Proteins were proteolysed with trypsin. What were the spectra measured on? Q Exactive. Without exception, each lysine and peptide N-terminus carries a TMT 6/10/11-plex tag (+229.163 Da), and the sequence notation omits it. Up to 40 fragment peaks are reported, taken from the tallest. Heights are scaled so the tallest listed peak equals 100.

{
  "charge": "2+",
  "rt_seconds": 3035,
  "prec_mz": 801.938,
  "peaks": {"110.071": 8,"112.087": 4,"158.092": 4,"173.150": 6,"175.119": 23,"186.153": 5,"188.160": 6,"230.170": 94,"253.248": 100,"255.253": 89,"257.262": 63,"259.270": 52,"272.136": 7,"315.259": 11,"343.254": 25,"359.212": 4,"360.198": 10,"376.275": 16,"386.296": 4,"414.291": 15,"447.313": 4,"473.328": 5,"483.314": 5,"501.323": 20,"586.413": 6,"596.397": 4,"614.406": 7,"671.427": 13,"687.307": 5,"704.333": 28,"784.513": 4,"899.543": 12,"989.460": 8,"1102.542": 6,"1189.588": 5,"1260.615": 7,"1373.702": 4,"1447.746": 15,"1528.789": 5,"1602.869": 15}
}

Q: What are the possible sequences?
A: LASIGLDNTEANR
Estimated confidence: high, 99%
Close rivals: none

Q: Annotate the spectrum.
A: cleaved tag at 230.170, y6 at 704.333, b1 at 343.254, y1 at 175.119, b3 at 501.323, precursor at 1602.869, b2 at 414.291, b5 at 671.427, b7 at 899.543, a1 at 315.259, y3 at 360.198, y9 at 989.460, y12 at 1260.615, y2-17 at 272.136, b4 at 614.406, a4 at 586.413, y10 at 1102.542, y6-17 at 687.307, b3-18 at 483.314, a3 at 473.328, y11 at 1189.588, Imm-R-17 at 112.087, b6 at 784.513, y1-17 at 158.092, a2 at 386.296, b4-18 at 596.397